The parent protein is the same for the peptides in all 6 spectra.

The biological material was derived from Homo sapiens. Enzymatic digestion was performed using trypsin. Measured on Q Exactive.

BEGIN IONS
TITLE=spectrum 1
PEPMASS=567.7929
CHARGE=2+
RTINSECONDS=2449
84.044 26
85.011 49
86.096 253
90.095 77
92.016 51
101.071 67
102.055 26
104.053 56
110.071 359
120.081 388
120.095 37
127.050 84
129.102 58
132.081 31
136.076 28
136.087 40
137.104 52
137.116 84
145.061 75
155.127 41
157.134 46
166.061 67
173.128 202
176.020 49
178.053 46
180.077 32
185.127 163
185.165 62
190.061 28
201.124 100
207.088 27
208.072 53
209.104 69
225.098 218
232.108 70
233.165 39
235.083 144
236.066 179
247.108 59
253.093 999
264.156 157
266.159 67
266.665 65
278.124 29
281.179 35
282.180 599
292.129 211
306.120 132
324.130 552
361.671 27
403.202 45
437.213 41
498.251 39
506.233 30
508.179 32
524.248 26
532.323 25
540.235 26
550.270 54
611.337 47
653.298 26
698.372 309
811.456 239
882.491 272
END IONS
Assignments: 84.044 = immonium E-H2O | 86.096 = immonium L/I | 102.055 = immonium E | 110.071 = immonium H | 173.128 = internal IS-CO | 185.127 = y1 | 201.124 = internal IS | 209.104 = internal HA | 225.098 = a2 | 235.083 = b2-H2O | 253.093 = b2 | 282.180 = y2 | 306.120 = b3-H2O | 324.130 = b3 | 437.213 = b4 | 498.251 = y4 | 506.233 = b5-H2O | 524.248 = b5 | 611.337 = y5 | 698.372 = y6 | 811.456 = y7 | 882.491 = y8
First choice: DHAISLSEPR(+10)
Estimated probability: 99%

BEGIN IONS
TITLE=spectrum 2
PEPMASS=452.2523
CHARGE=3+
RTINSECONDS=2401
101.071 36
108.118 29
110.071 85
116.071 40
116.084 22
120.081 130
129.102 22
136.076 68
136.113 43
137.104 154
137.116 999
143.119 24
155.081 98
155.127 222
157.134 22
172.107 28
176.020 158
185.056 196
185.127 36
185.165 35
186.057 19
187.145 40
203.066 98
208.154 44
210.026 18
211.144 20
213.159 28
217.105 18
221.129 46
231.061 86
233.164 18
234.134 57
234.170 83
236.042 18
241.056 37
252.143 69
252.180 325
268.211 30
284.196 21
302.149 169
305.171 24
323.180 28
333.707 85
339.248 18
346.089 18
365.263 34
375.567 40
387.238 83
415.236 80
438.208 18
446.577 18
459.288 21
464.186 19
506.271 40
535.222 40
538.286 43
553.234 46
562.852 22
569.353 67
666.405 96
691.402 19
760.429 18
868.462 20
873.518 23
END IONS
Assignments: 120.081 = immonium F | 137.116 = y1-H2O | 155.127 = y1 | 203.066 = a2 | 231.061 = b2 | 234.170 = y2-H2O | 252.180 = y2 | 302.149 = internal PGF | 323.180 = internal DK(+8)A | 333.707 = y6++ | 346.089 = b3 | 365.263 = y3 | 375.567 = y10+++ | 415.236 = internal PGFL | 438.208 = internal DDK(+8)A | 446.577 = precursor-NH3+++ | 459.288 = internal DK(+8)AK(+8) | 464.186 = b4-H2O | 535.222 = b5-H2O | 553.234 = b5 | 562.852 = y10++ | 569.353 = y5 | 666.405 = y6
First choice: DDDK(+8)AK(+8)PGFLPK(+8)
Estimated probability: 99%

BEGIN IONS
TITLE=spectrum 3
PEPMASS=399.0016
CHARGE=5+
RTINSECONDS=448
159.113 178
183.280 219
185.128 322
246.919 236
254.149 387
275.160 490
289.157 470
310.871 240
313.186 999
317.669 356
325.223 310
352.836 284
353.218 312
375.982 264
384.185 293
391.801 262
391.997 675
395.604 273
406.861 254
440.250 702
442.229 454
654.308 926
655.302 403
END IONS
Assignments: 185.128 = y1 | 254.149 = b2 | 289.157 = b5++ | 313.186 = y2 | 317.669 = b6++ | 325.223 = a3 | 353.218 = b3 | 440.250 = b4 | 442.229 = y3 | 654.308 = y5
First choice: R(+10)SVSHGSNHTQK(+8)PDEQR(+10)
Estimated probability: 99%

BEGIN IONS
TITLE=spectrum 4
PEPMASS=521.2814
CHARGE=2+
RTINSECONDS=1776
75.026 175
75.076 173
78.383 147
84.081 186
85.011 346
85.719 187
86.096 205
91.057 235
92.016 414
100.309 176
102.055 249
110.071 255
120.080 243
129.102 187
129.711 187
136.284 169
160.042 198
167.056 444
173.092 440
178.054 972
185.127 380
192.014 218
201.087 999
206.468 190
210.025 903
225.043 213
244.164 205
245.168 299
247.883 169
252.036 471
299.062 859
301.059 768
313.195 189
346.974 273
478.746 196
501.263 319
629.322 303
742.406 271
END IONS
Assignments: 86.096 = immonium L/I | 102.055 = immonium E | 173.092 = a2 | 185.127 = y1 | 201.087 = b2 | 501.263 = y4 | 629.322 = y5 | 742.406 = y6
First choice: AEVLQSTQR(+10)
Estimated probability: 99%

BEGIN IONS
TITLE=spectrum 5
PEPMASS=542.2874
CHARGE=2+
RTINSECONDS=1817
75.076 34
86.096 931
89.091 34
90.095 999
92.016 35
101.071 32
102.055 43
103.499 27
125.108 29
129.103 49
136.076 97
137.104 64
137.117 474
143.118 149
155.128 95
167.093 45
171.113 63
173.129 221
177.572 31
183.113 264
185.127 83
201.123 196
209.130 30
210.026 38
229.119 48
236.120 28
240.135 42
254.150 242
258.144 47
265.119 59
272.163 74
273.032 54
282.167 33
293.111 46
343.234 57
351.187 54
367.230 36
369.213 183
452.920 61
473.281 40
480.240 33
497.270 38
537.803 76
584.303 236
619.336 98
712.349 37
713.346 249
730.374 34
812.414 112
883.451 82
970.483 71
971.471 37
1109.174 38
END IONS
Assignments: 86.096 = immonium L/I | 101.071 = immonium Q | 102.055 = immonium E | 143.118 = internal AV-CO | 171.113 = internal AV | 173.129 = a2 | 183.113 = b2-H2O | 185.127 = y1 | 201.123 = b2 | 229.119 = internal VE | 240.135 = internal SAV-H2O | 254.150 = b3-H2O | 258.144 = internal SAV | 272.163 = b3 | 369.213 = y3 | 480.240 = y4-NH3 | 497.270 = y4 | 584.303 = y5 | 713.346 = y6 | 812.414 = b8 | 883.451 = y8 | 970.483 = y9
First choice: ISAVESQPSR(+10)
Estimated probability: 99%

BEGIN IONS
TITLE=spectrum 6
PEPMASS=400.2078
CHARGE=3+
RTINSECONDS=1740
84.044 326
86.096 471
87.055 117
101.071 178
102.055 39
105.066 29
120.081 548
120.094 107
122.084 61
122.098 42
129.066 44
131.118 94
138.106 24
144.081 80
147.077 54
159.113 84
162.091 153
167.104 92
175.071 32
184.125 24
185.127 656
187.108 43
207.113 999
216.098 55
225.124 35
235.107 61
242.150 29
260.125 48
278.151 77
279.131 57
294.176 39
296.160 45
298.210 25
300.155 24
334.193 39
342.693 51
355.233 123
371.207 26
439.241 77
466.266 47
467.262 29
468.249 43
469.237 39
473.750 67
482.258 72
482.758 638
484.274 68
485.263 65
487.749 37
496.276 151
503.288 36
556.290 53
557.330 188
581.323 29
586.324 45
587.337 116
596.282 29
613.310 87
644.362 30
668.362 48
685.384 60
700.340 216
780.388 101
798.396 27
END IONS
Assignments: 84.044 = immonium Q-NH3 | 101.071 = immonium Q | 120.081 = immonium F | 147.077 = internal SS-CO | 175.071 = internal SS | 185.127 = y1 | 207.113 = a2 | 216.098 = internal SQ | 235.107 = b2 | 300.155 = y2 | 439.241 = y7++ | 469.237 = internal SSQR(+10) | 473.750 = y8-H2O++ | 482.758 = y8++ | 496.276 = y4 | 556.290 = y9++
First choice: SFSSQR(+10)PVDR(+10)
Estimated probability: 99%

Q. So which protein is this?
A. Protein PRRC2C (PRRC2C, Q9Y520).